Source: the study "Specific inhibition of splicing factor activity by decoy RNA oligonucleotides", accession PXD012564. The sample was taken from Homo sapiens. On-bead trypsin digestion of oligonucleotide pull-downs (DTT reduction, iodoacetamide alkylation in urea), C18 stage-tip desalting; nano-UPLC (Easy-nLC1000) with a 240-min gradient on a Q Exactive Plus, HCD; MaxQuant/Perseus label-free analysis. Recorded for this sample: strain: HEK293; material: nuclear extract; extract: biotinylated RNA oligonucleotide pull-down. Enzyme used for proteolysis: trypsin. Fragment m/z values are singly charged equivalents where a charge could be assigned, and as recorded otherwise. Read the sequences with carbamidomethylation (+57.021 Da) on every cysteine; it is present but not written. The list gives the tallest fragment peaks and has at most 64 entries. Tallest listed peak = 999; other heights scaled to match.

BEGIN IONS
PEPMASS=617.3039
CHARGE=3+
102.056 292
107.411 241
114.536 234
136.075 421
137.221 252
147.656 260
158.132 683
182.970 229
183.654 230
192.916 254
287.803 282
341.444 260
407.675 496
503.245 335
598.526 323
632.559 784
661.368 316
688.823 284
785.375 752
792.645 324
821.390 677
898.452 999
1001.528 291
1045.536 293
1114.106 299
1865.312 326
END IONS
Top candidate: GEREEAILMCMEIIR
Match probability: 90%
PTMs: only the fixed ones | Precursor mass error: +0.1 ppm | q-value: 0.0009 | Organism: Homo sapiens | Residues whose order the peaks leave open: G1-R3, E4-I7, M11-R15
Ion assignments:
102.056: imm E
503.245: y12 3+
661.368: y5
785.375: b7
821.390: y6
898.452: b8